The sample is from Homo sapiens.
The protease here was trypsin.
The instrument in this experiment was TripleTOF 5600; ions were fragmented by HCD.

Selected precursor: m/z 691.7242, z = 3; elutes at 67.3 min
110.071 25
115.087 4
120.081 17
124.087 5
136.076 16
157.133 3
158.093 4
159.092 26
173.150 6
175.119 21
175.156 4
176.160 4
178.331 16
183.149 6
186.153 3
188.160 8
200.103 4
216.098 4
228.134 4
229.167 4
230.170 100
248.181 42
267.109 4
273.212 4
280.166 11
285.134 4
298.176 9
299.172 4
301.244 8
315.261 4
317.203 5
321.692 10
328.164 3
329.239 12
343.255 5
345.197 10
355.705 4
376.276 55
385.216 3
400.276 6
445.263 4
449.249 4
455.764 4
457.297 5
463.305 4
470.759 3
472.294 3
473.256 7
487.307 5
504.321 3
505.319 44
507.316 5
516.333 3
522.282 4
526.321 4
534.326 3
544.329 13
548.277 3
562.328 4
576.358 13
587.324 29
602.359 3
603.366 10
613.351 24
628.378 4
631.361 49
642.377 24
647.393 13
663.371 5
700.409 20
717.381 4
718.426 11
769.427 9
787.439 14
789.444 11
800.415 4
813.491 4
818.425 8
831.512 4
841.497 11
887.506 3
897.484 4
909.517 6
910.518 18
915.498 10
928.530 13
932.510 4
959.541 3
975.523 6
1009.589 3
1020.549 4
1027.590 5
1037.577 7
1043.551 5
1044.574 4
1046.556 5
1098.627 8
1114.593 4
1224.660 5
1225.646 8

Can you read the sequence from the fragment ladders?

In neutral form, the 3+ precursor at m/z 691.7242 has a mass of 2072.151 Da.

y series, C-terminal end first, starting from the mass of water plus a proton (19.018):
y1 376.276: +357.258 = K(+229.16)
y2 505.319: +129.043 = E
y3 642.377: +137.058 = H
y4 789.444: +147.067 = F
y5 975.523: +186.079 = W
y6 1046.556: +71.033 = A
Last y ion to MH+: 1026.60 = a gap, not read here

Starting from a proton (1.007), the b series reads from the N-terminus:
b1 329.239: +328.232 = V with the terminal +229.16
b2 400.276: +71.037 = A
b3 457.297: +57.021 = G
b4 544.329: +87.032 = S
b5 631.361: +87.032 = S
b7 841.497: +210.136 = maybe L/I + P; order not shown
b8 928.530: +87.033 = S
b9 1027.590: +99.060 = V
b10 1098.627: +71.037 = A

Together the steps give (tmt)-VAGSS<210.136>SVAWFHEK(tmt), with each open stretch written as its mass.

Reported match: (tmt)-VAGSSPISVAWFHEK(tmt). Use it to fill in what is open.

The gap of 210.136 is PI, calculated 210.137.
Calculated mass 2072.146 Da; observed 2072.151 Da.

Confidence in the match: 99%
Peak labels: 110.071: imm. H; 120.081: imm. F; 159.092: imm. W; 216.098: internal AGS; 230.170: intact tag; 267.109: internal HE; 280.166: internal SPI-H2O; 285.134: internal FH; 298.176: internal SPI; 301.244: a1; 321.692: y3++; 329.239: b1; 376.276: y1; 400.276: b2; 457.297: b3; 487.307: y2-H2O; 505.319: y2; 516.333: a4; 526.321: b4-H2O; 544.329: b4; 603.366: a5; 613.351: b5-H2O; 631.361: b5; 642.377: y3; 789.444: y4; 800.415: y12-NH3++; 841.497: b7; 910.518: b8-H2O; 928.530: b8; 975.523: y5; 1009.589: b9-H2O; 1027.590: b9; 1046.556: y6; 1098.627: b10